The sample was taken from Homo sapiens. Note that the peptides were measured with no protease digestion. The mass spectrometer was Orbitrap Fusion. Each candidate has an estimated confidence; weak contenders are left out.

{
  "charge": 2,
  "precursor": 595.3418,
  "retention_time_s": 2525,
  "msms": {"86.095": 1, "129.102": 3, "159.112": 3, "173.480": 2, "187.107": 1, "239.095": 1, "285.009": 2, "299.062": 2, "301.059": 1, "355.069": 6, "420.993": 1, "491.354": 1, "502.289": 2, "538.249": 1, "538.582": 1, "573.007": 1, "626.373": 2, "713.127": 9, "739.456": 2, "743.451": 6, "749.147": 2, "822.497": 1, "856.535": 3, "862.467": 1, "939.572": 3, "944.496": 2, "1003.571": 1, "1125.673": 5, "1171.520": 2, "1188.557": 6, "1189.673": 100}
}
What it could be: {"SVM[Oxidation]LGGRNIKV": "very likely, 90%"}
PTMs: oxidation on M3
Formula: C50H92N16O15S
Precursor error: +3.5 ppm
Backbone bonds with an ion: 4 of 10
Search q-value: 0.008
Protein match: Poly(U)-binding-splicing factor PUF60 (PUF60, Q9UHX1)
Location: 192-202
Precursor neutral mass: 1188.669 Da
Residues whose order the peaks leave open: S1-V2, G5-I9, K10-V11
Assigned peaks: 1189.673 = parent, 743.451 = y7, 159.112 = a2, 856.535 = y8, 939.572 = y9-CH4SO, 502.289 = y9(2+), 944.496 = b9, 187.107 = b2, 86.095 = imm L/I, 1003.571 = y9